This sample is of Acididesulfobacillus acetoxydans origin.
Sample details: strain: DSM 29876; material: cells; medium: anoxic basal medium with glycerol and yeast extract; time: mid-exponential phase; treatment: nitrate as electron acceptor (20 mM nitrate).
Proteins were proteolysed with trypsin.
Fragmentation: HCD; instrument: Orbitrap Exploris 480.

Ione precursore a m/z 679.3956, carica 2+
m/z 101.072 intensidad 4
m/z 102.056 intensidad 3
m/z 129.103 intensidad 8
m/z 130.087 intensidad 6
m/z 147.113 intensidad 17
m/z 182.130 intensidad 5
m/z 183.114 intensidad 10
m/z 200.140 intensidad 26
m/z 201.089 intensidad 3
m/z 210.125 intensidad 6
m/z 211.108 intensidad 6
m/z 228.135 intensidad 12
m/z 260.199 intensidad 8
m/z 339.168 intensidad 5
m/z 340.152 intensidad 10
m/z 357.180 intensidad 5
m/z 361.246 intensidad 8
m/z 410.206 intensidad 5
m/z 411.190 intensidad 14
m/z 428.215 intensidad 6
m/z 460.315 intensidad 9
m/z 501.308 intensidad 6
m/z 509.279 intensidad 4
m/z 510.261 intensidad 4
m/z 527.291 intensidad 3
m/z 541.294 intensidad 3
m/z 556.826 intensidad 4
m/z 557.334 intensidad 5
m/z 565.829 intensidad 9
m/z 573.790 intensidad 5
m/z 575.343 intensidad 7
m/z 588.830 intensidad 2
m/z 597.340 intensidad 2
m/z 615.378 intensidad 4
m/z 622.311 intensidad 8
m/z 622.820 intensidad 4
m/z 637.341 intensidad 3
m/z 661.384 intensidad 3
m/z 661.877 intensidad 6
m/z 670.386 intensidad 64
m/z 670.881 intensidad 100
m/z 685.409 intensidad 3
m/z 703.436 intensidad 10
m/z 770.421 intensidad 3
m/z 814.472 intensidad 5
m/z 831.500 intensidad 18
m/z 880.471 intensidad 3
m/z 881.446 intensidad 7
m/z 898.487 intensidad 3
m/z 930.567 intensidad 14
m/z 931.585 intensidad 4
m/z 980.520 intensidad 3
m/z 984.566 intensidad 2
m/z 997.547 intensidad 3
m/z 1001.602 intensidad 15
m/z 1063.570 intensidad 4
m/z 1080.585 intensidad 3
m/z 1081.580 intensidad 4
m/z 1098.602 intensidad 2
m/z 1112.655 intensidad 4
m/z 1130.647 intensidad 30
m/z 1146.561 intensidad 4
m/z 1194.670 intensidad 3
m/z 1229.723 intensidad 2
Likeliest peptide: QVEAVQKDVTIK
Certainty: 0.99
Other possibilities: none found
Modified residues: none
Formula: C59H104N16O20
Theoretical neutral mass: 1356.7613 Da
Share of listed intensity explained: 87%
Bonds covered: 11 of 11
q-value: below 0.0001
Protein match: Glutaredoxin-related protein (DEACI_1336, A0A8S0W7Q1)
Precursor neutral mass: 1356.777 Da
Assigned peaks:
- 147.113: y1
- 260.199: y2
- 361.246: y3
- 460.315: y4
- 575.343: y5
- 703.436: y6
- 831.500: y7
- 930.567: y8
- 1001.602: y9
- 501.308: y9²⁺
- 1130.647: y10
- 565.829: y10²⁺
- 1229.723: y11
- 228.135: b2
- 357.180: b3
- 428.215: b4
- 527.291: b5
- 997.547: b9
- 1098.602: b10
- 129.103: y1-H2O
- 130.087: y1-NH3
- 557.334: y5-H2O
- 814.472: y7-NH3
- 984.566: y9-NH3
- 1112.655: y10-H2O
- 556.826: y10-H2O²⁺
- 210.125: b2-H2O
- 211.108: b2-NH3
- 339.168: b3-H2O
- 340.152: b3-NH3
- 410.206: b4-H2O
- 411.190: b4-NH3
- 509.279: b5-H2O
- 510.261: b5-NH3
- 637.341: b6-H2O
- 880.471: b8-H2O
- 881.446: b8-NH3
- 980.520: b9-NH3
- 1080.585: b10-H2O
- 597.340: b11-H2O²⁺
- 101.072: a1
- 200.140: a2
- 670.386: precursor-H2O²⁺
- 670.881: precursor-NH3²⁺
- 201.089: int(EA)
- 102.056: imm E
- 1081.580: b10-H2O M+1